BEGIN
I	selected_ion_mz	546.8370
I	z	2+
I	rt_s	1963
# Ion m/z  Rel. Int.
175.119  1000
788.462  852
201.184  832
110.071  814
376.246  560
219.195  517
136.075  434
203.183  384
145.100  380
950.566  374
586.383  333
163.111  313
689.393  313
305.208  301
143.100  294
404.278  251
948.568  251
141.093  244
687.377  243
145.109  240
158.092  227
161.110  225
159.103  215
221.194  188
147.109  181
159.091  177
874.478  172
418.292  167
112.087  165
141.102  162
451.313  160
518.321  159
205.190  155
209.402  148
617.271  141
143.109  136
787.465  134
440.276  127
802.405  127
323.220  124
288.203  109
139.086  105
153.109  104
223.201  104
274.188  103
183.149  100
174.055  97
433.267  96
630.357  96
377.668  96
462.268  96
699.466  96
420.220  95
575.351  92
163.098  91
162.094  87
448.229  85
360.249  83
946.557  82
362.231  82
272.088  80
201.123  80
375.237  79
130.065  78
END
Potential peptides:
1. (+304.21)-VNLSSIR (0.99)
Elemental formula: C40[13C]7H85N14[15N]O14 | Calculated monoisotopic mass: 1091.6606 Da | Precursor mass error: -1.0 ppm | Cleavages seen: 6 of 6
Peak labels:
175.119 → y1+
288.203 → y2+
375.237 → y3+
462.268 → y4+
575.351 → y5+
689.393 → y6+
404.278 → b1+
518.321 → b2+
158.092 → y1-NH3+
787.465 → b5-H2O+
112.087 → R-NH3 immonium

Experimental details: Sample from Triticum aestivum. Conditions of this sample: strain: near-isogenic line pair qDSI.4B.1-8; material: flag leaf; time: 7 days after anthesis; fraction: 8. The digestion used trypsin. Instrument: Q Exactive HF.